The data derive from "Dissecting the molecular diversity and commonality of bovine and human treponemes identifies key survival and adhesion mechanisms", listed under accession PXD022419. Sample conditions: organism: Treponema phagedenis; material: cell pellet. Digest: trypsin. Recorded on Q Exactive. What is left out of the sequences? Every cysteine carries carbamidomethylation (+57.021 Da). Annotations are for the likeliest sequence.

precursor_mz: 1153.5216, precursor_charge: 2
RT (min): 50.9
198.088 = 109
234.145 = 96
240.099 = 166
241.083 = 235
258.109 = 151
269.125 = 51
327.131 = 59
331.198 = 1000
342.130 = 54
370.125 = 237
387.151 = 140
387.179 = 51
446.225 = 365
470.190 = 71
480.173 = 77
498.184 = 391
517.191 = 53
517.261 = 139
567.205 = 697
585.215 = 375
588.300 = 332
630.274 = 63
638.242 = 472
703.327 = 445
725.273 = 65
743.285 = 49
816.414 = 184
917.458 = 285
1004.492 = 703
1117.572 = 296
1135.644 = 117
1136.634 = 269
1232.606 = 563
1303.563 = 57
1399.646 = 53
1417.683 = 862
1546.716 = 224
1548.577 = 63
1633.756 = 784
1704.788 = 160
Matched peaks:
- 234.15: y2 +SK
- 331.20: y3 +P
- 446.23: y4 +D
- 517.26: y5 +A
- 588.30: y6 +A
- 703.33: y7 +D
- 816.41: y8 +I
- 917.46: y9 +T
- 1004.49: y10 +S
- 1117.57: y11 +L
- 1232.61: y12 +D
- 1417.68: y14 +GQ
- 1546.72: y15 +E
- 1633.76: y16 +S
- 1704.79: y17 +A
- 258.11: b2 +QE
- 387.15: b3 +E
- 240.10: b2-H2O
- 241.08: b2-NH3
- 370.13: b3-NH3
- 498.18: b4-NH3
- 585.22: b5-NH3
- 743.29: b7-NH3
Top candidate: QEEQSASEGQDLSTIDAADPSK
Estimated probability: 99%
Monoisotopic mass: 2305.0194 Da
Mass error: +4.0 ppm
Bonds covered: 17 of 21
Precursor neutral mass: 2305.029 Da
Peptide ends: one end was not made by the enzyme
Residues whose order the peaks leave open: Q1-E2, Q4-S5, G9-Q10, S21-K22